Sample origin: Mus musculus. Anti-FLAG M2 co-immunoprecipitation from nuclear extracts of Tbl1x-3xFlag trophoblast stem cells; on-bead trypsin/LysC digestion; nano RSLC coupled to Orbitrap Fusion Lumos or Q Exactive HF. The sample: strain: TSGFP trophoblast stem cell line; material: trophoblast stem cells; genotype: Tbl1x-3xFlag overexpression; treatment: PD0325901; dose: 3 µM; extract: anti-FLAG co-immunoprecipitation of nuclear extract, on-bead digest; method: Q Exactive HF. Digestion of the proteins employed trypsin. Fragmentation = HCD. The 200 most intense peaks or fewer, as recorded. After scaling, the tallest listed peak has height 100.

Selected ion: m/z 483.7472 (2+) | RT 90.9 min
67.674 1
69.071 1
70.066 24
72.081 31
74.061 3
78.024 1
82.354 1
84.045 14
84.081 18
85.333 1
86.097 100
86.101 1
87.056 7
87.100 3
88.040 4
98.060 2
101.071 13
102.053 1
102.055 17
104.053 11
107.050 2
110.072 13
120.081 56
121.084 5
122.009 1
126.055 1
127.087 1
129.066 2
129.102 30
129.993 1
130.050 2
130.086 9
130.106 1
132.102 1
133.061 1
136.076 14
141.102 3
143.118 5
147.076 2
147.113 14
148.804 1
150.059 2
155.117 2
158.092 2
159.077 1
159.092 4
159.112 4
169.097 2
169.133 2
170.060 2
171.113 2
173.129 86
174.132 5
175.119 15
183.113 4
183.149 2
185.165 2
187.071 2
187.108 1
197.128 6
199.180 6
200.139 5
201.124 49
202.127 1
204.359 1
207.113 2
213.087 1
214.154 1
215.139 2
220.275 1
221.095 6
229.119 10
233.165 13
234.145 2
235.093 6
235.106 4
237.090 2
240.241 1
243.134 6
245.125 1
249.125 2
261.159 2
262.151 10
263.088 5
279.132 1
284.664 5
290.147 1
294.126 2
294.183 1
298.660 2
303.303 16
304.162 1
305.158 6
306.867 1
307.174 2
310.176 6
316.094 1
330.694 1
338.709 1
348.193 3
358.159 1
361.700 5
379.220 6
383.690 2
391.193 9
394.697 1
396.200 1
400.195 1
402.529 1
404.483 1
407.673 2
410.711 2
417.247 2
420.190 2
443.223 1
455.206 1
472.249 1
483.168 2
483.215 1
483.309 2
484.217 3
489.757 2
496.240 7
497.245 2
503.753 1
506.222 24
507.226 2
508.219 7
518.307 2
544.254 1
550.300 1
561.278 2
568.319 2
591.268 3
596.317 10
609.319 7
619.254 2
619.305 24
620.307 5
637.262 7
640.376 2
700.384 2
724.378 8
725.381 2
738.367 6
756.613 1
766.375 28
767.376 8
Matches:
1. SLFLDESR [high, 99%]
Mods: none
Calculated monoisotopic mass: 965.4818 Da
Mass error: -2.0 ppm
Intensity explained: 52%
Backbone bonds with an ion: 6 of 7
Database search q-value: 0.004
From protein: RuvB-like 2 (Ruvbl2, Q9WTM5)
Position in protein: 431-438
Organism: Mus musculus
Observed mass: 965.480 Da
Cleavage: one end was not made by the enzyme
Order not shown by the fragments: S1-L2
Fragment matches: imm. L/I = 86.10, a2 = 173.13, imm. F = 120.08, b2 = 201.12, y6 = 766.38, y5 = 619.31, y4 = 506.22, imm. E = 102.06, y1 = 175.12, imm. E-H2O = 84.05, int LF-CO = 233.17, y2 = 262.15, int LD = 229.12, y3 = 391.19, y6 iso1 = 767.38, imm. F iso1 = 121.08, y5 iso1 = 620.31, a2 iso1 = 174.13, imm. D = 88.04, b2-H2O = 183.11, b3 = 348.19, imm. L/I iso1 = 87.10, int LF = 261.16, y1-NH3 = 158.09, y4 iso1 = 507.23, y6++ = 383.69, int LDE = 358.16, b2 iso1 = 202.13, y2-NH3 = 245.13